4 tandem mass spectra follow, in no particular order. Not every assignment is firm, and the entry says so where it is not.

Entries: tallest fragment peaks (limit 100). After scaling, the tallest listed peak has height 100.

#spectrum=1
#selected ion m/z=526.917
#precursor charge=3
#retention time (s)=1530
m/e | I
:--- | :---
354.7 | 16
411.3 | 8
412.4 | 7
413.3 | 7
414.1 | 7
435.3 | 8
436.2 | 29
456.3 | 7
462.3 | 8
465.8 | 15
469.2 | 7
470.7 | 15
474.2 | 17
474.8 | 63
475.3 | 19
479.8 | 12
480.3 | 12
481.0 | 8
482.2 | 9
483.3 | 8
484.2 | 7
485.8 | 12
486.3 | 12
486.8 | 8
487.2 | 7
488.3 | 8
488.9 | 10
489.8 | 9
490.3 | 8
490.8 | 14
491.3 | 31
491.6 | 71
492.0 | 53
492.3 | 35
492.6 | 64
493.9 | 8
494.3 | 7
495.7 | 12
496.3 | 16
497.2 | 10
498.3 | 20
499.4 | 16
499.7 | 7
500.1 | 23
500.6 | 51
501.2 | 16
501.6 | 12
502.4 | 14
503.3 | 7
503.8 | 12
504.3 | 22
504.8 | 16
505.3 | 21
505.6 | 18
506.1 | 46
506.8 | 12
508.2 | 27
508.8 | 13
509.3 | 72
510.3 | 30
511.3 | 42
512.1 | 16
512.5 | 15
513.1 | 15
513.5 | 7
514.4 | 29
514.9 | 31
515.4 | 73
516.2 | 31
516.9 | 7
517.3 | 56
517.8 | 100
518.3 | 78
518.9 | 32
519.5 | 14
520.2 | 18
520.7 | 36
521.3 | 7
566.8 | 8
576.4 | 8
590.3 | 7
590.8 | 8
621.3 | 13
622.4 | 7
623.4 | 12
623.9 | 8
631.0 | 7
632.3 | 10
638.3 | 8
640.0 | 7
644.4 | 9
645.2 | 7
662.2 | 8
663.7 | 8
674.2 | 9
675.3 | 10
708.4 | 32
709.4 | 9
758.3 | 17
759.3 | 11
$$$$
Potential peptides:
- QVC(cam)EQLISGQM(ox)NR [0.90]
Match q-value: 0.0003
Source protein: Collagen alpha-1(XII) chain (COL12A1, Q99715)
Assigned peaks: y6²⁺ at 354.7; y7²⁺ at 411.3; y3 at 436.2; b4 at 517.3; y5 at 621.3; b5 at 645.2; y6 at 708.4; y6+i at 709.4; b6 at 758.3

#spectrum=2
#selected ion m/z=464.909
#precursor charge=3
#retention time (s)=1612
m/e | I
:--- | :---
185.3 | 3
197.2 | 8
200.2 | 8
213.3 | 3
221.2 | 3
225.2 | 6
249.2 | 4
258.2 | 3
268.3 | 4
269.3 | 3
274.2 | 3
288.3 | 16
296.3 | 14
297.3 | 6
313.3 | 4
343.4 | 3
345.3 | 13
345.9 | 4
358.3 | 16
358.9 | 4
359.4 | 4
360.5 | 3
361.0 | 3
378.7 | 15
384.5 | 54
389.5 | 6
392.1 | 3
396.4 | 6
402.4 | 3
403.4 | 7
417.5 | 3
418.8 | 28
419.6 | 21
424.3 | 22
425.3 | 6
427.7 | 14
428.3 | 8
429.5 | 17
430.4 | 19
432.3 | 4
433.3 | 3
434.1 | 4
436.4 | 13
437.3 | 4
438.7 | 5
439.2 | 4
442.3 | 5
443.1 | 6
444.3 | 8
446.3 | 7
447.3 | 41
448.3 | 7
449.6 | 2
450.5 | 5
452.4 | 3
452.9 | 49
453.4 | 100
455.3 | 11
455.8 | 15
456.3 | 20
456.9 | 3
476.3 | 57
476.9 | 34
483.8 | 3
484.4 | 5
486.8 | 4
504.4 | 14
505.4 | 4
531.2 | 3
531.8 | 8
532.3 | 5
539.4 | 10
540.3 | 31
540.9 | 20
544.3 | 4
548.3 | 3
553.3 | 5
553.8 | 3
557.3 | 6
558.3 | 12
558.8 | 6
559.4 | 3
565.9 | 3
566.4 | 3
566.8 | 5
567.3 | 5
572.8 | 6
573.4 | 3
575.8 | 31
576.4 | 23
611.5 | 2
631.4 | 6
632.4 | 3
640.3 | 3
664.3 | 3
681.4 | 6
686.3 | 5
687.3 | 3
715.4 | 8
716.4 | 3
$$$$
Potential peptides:
- LAEYGAASPSSAIR [0.90]
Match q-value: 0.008
Source protein: Homeobox protein Hox-D1 (HOXD1, Q9GZZ0)
Assigned peaks: y2 at 288.3; y4-H2O at 428.3; y9²⁺ at 430.4; y4 at 446.3; y11²⁺ at 540.3

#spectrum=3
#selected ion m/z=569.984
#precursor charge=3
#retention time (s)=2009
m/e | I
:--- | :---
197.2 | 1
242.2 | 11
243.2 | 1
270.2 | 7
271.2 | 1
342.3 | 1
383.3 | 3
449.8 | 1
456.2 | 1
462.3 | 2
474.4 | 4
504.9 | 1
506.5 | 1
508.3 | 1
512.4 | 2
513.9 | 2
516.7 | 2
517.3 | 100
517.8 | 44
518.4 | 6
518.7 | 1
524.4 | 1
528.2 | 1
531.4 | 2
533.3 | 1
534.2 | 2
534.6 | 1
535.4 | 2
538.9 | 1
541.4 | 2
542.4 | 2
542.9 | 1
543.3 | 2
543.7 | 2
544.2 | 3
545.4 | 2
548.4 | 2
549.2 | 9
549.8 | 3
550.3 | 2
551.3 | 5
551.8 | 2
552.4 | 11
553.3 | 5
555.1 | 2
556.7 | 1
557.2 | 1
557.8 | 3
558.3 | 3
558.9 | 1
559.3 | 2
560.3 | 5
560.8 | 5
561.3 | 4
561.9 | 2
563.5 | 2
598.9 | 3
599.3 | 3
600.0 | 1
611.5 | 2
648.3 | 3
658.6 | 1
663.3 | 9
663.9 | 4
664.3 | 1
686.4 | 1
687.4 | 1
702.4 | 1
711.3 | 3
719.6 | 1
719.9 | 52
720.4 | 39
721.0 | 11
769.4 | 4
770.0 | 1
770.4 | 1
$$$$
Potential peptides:
- LRQHAYEHSLGKLR [0.85]
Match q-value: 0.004
Source protein: Perilipin-3 (PLIN3, O60664)
Assigned peaks: a2 at 242.2; b4-H2O at 517.3; b4 at 535.4; y12²⁺ at 719.9; b6 at 769.4

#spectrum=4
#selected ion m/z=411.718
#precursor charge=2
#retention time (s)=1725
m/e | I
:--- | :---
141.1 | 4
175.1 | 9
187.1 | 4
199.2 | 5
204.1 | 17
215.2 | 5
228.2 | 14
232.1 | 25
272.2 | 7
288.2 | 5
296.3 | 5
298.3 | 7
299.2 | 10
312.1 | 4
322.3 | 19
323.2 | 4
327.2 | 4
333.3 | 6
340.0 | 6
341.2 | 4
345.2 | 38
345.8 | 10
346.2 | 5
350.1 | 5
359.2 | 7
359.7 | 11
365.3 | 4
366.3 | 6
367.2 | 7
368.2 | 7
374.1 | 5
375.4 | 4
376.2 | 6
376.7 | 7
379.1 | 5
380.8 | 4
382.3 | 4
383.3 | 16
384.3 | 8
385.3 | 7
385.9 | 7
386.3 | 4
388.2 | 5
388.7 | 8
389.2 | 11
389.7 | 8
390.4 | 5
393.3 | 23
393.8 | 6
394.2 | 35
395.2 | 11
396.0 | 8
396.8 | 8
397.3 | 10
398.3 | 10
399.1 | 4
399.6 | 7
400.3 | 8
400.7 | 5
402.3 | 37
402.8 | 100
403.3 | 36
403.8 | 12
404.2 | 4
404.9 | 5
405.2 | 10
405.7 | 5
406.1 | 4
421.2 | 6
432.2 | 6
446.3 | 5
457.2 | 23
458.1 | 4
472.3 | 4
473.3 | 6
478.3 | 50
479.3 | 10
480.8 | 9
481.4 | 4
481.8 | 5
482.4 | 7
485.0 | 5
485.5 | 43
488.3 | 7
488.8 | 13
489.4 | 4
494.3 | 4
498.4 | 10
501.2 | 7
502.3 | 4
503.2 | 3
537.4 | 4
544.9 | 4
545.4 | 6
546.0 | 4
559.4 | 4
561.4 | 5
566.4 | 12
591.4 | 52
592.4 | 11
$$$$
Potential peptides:
- C(cam)ALGVFR [0.55]
Assigned peaks: y1 at 175.1; a2 at 204.1; b2 at 232.1; y2 at 322.3; b3-H2O at 327.2; b3 at 345.2; b4 at 402.3; precursor-H2O²⁺ at 402.8; y3 at 421.2; y4 at 478.3; y4+i at 479.3; b5 at 501.2; y5 at 591.4; y5+i at 592.4

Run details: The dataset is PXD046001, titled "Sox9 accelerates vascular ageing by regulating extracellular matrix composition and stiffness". Source species: Homo sapiens. Digestion: trypsin. Data were collected on Orbitrap Fusion Lumos. Expect fragment mass errors of up to 0.5 m/z.